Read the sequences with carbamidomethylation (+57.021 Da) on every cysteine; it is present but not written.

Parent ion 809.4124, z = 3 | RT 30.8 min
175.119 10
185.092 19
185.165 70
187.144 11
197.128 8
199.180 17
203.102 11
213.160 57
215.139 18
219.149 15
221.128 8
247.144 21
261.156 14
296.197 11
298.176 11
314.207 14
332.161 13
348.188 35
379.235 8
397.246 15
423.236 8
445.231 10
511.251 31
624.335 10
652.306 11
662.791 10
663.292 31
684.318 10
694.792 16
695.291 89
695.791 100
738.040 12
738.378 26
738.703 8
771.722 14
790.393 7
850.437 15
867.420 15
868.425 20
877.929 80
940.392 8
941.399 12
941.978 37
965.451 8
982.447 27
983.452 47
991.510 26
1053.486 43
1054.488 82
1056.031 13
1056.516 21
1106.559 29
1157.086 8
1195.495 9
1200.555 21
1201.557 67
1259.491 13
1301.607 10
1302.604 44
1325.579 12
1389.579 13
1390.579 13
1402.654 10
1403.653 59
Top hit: ITTEVKPFRPYEDFAGTVAER - 0.90
Elemental formula: C110H168N28O34; Calculated monoisotopic mass: 2425.2278 Da; Mass error: -5.1 ppm; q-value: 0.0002; Order not shown by the fragments: P7-D13, F14-E20
Peak annotations:
  175.12 y(1)
  187.14 a(2)
  197.13 b(2)-H2O
  215.14 b(2)
  298.18 b(3)-H2O
  445.23 b(4)
  738.04 y(19)+++
  738.38 y(19)+++ M+1
  771.72 y(20)+++
  850.44 y(8)
  877.93 y(15)++
  941.98 y(16)++
  991.51 y(17)++
  1056.03 y(18)++
  1106.56 y(19)++
  1157.09 y(20)++

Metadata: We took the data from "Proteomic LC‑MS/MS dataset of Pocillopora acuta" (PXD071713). The sample was taken from Pocillopora acuta. Sample details: material: whole larvae (pool of 10); time: planula larva. For digestion, trypsin was used. Mass spectrometer: Q Exactive HF. Fragmentation method: HCD.